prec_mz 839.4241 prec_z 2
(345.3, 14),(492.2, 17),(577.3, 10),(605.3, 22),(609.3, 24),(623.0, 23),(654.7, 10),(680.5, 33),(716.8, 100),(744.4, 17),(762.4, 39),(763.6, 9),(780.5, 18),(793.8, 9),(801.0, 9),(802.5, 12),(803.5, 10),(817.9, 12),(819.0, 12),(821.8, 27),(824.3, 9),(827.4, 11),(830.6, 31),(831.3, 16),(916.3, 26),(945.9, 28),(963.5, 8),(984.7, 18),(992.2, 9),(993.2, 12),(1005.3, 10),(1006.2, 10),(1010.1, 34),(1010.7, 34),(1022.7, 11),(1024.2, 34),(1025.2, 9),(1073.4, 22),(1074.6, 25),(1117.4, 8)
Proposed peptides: {"[TMT6plex]-DFLPVDTSNNNGR": "90%"}
Modified residues: a TMT 6/10/11-plex tag on the N-terminus; Precursor error: +0.9 ppm; Matched intensity: 24%; Observed mass: 1676.834 Da
Ion assignments:
y7: 762.4
p-H2O++: 830.6
b6: 916.3
b3: 605.3
y10: 1073.4
b2: 492.2
b1: 345.3
a3: 577.3
y7 isotope: 763.6

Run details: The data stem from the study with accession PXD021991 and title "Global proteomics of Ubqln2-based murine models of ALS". Organisms in this study: Homo sapiens and Mus musculus. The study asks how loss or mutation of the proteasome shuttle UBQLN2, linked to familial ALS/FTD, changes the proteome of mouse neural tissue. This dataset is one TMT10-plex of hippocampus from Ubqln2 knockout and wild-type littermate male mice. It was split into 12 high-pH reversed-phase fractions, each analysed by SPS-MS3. Recorded for this sample: material: hippocampus; tmt channels: Ubqln2 knockout and wild type littermates mixed; method: TMT10-plex SPS-MS3, Orbitrap Fusion; fraction: 4. The peptides result from digestion with trypsin. The technique used to fragment the peptides was CID. MS2 resolution: low (0.5 m/z tolerance).